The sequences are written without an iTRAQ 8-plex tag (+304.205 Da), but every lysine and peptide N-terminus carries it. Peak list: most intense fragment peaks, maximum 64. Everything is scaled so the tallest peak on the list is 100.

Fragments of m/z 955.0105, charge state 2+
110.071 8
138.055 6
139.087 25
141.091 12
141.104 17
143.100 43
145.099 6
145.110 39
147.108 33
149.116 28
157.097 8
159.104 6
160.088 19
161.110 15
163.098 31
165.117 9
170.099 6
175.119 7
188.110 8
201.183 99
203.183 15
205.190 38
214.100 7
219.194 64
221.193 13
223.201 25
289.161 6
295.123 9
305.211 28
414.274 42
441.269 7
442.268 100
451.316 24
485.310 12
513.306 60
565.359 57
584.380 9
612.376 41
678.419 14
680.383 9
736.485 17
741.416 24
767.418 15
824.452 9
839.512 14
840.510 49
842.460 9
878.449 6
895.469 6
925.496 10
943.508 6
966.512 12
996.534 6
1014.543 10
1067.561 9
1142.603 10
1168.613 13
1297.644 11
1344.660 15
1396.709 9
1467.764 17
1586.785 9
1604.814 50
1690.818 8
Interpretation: HAVETTAQSDNK (0.99)
Formula: C66[13C]14H133N23[15N]2O28
Matched intensity: 43%
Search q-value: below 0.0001
Protein: H(+)-transporting two-sector ATPase (A0A3Q1EBH5)
Protein's organism: Acanthochromis polyacanthus
Order not fixed by the main ion series: none
Peak labels:
110.071 8 immonium H
138.055 6 n/a
139.087 25 n/a
141.091 12 n/a
141.104 17 n/a
143.100 43 n/a
145.099 6 n/a
145.110 39 n/a
147.108 33 n/a
149.116 28 n/a
157.097 8 n/a
159.104 6 n/a
160.088 19 n/a
161.110 15 n/a
163.098 31 n/a
165.117 9 n/a
170.099 6 n/a
175.119 7 n/a
188.110 8 n/a
201.183 99 n/a
203.183 15 n/a
205.190 38 n/a
214.100 7 n/a
219.194 64 n/a
221.193 13 n/a
223.201 25 n/a
289.161 6 n/a
295.123 9 n/a
305.211 28 whole tag
414.274 42 a1
441.269 7 n/a
442.268 100 b1
451.316 24 y1
485.310 12 a2
513.306 60 b2
565.359 57 y2
584.380 9 a3
612.376 41 b3
678.419 14 n/a
680.383 9 y3
736.485 17 n/a
741.416 24 b4
767.418 15 y4
824.452 9 b5-H2O
839.512 14 n/a
840.510 49 n/a
842.460 9 b5
878.449 6 y5-NH3
895.469 6 y5
925.496 10 b6-H2O
943.508 6 b6
966.512 12 y6
996.534 6 b7-H2O
1014.543 10 b7
1067.561 9 y7
1142.603 10 b8
1168.613 13 y8
1297.644 11 y9
1344.660 15 b10
1396.709 9 y10
1467.764 17 y11
1586.785 9 n/a
1604.814 50 n/a
1690.818 8 n/a

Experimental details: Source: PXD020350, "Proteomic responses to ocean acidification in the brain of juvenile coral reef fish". The material is from Acanthochromis polyacanthus. The sample: material: whole brain; time: juvenile, 5 weeks old; extract: protein, tryptic peptides, SCX fractionated; mixed channels: control and elevated CO2 (short-term, long-term, inter-generational) for sensitive and tolerant parental phenotypes. The enzyme used for digestion was trypsin. MS/MS acquired on Q Exactive HF.